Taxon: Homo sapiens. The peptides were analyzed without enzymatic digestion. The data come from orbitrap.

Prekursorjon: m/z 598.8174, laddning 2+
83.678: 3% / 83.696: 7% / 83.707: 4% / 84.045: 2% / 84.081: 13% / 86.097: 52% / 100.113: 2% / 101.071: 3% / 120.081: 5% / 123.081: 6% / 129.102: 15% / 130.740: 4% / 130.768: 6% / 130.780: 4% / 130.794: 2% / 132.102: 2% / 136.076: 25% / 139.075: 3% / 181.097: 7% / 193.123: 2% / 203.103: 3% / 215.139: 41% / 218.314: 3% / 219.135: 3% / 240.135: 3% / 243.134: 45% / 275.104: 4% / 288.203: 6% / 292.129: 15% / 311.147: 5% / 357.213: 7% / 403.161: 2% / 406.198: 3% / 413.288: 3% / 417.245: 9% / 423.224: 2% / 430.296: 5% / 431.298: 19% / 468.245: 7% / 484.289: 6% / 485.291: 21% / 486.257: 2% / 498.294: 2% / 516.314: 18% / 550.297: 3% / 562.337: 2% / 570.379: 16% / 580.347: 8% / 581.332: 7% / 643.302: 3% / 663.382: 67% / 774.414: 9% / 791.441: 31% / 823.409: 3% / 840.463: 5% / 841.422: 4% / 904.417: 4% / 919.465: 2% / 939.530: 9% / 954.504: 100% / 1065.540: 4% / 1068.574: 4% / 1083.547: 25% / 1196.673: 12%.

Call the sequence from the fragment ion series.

The precursor's neutral mass is 1195.620 Da, given m/z 598.8174 and charge 2+.

y series, read from the C-terminus, beginning at water plus a proton (19.018):
y1 132.102: +113.084 = L/I
y2 288.203: +156.101 = R
y3 417.245: +129.042 = E
y4 516.314: +99.069 = V
y5 663.382: +147.068 = F
y6 791.441: +128.059 = Q
y7 954.504: +163.063 = Y
y8 1083.547: +129.043 = E
How far from the last y ion to MH+? 113.08 = L/I

Starting from a proton (1.007), the b series reads from the N-terminus:
b2 243.134: +242.127 = a gap that could be E + L/I, or K + N
b3 406.198: +163.064 = Y
b(n) 1065.540: +659.342 = a stretch that the mass alone does not identify
From the last b ion to the whole peptide (MH+ - H2O): 113.08 = L/I

The spectrum is assigned to IEYQFVERL, calculated mass 1195.624 Da. The steps do not tell L from I, so the letters chosen there are not shown by the ladders.

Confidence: 99%
Annotated peaks: 84.045 = Imm-E-H2O | 86.097 = Imm-L/I | 101.071 = Imm-Q | 120.081 = Imm-F | 132.102 = y1 | 136.076 = Imm-Y | 215.139 = a2 | 243.134 = b2 | 288.203 = y2 | 292.129 = internal YQ | 406.198 = b3 | 417.245 = y3 | 516.314 = y4 | 663.382 = y5 | 774.414 = y6-NH3 | 791.441 = y6 | 954.504 = y7 | 1065.540 = b8 | 1083.547 = y8